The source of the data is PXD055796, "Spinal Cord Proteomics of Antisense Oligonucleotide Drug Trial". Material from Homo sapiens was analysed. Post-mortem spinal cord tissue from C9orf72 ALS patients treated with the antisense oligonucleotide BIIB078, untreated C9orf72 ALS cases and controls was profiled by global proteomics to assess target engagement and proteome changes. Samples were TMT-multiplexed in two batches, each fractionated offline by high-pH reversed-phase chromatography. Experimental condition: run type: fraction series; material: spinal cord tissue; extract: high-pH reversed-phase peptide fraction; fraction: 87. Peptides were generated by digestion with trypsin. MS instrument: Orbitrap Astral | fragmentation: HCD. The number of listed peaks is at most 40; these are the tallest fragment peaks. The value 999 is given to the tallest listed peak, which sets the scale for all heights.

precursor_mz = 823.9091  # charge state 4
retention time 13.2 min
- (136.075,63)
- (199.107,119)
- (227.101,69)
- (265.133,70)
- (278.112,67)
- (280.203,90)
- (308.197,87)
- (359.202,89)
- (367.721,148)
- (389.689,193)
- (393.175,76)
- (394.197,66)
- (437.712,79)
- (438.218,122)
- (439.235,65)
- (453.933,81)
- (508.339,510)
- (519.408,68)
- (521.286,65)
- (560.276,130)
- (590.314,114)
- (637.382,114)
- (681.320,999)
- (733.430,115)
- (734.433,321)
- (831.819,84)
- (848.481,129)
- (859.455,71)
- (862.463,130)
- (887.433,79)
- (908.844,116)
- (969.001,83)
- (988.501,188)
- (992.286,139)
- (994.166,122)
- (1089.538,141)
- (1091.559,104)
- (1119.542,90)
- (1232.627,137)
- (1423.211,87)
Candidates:
#1 [TMTpro]-DTC[Carbamidomethyl]PPLMLYNPTTYQMDVNPEGK[TMTpro]	90%
PTMs: a TMTpro tag on the N-terminus, carbamidomethylation on C3 and a TMTpro tag on K23
Formula: C132[13C]14H228N30[15N]4O45S3
Calculated mass: 3291.6111 Da
Mass error: -1.2 ppm
Matched intensity: 59%
Bond coverage: 9 of 22
Source protein: Epidermal growth factor receptor (EGFR, P00533)
Position in protein: 262-284
Order not fixed by the main ion series: D1-T2, P4-L6, Y9-V18, G22-K23
Fragment annotation: Imm-Y (136.075), internal PT (199.107), internal PE (227.101), internal YN (278.112), internal PPL (308.197), y4-17^2 (359.202), y4^2 (367.721), internal TYQ (393.175), internal PPLM (439.235), y2 (508.339), b2 (521.286), y3 (637.382), b3 (681.320), y4 (734.433), y5 (848.481), b6 (988.501), b7 (1119.542), b8 (1232.627)